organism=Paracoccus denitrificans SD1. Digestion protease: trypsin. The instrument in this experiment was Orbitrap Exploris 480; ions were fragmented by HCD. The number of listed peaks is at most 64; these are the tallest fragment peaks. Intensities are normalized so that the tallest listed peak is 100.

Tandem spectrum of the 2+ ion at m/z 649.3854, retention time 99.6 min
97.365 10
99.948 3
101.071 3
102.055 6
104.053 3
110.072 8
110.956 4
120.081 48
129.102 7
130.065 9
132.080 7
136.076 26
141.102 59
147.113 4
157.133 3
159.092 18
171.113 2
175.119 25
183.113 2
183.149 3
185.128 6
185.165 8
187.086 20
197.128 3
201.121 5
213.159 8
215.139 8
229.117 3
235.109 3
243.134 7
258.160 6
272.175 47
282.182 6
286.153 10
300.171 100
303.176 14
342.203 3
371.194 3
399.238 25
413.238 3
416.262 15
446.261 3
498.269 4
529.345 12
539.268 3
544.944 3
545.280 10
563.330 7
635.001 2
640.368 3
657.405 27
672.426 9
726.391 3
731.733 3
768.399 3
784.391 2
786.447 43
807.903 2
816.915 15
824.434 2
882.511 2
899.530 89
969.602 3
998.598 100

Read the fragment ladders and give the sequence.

From precursor m/z 649.3854 and charge 2+, the neutral mass comes to 1296.756 Da.

y ladder, read from the C-terminal end, beginning with water plus a proton (19.018):
y1 175.119: +156.101 = R
y2 303.176: +128.057 = Q
y3 416.262: +113.086 = L/I
y4 529.345: +113.083 = L/I
y5 657.405: +128.060 = Q
y6 786.447: +129.042 = E
y7 899.530: +113.083 = L/I
y8 998.598: +99.068 = V
Taking the last y ion from MH+ leaves 299.17 = possibly L/I + W

From the N-terminus, the b series, with one proton (1.007) as its origin:
b2 300.171: +299.164 = possibly L/I + W
b3 399.238: +99.067 = V
b ion 882.511: +483.273 = a gap that this step does not resolve
Step from the last b ion to MH+ less water: 397.24 = a gap that this step does not resolve

So far the sequence reads (299.164 Da)VLEQLLQR, with masses in place of the unread parts. Each L may be isoleucine.

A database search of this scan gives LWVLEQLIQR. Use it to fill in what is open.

LW weighs 299.163, for the gap of 299.164.
Its calculated mass is 1296.755 Da, and the precursor gives 1296.756.

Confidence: 99%
Peaks accounted for: 101.071 = Q immonium, 102.055 = E immonium, 159.092 = W immonium, 175.119 = y1, 185.165 = internal VL-CO, 213.159 = internal VL, 215.139 = internal LE-CO, 243.134 = internal LE, 272.175 = a2, 286.153 = y2-NH3, 300.171 = b2, 303.176 = y2, 342.203 = internal VLE, 371.194 = internal LEQ, 399.238 = b3, 416.262 = y3, 529.345 = y4, 657.405 = y5, 786.447 = y6, 882.511 = b7, 899.530 = y7, 998.598 = y8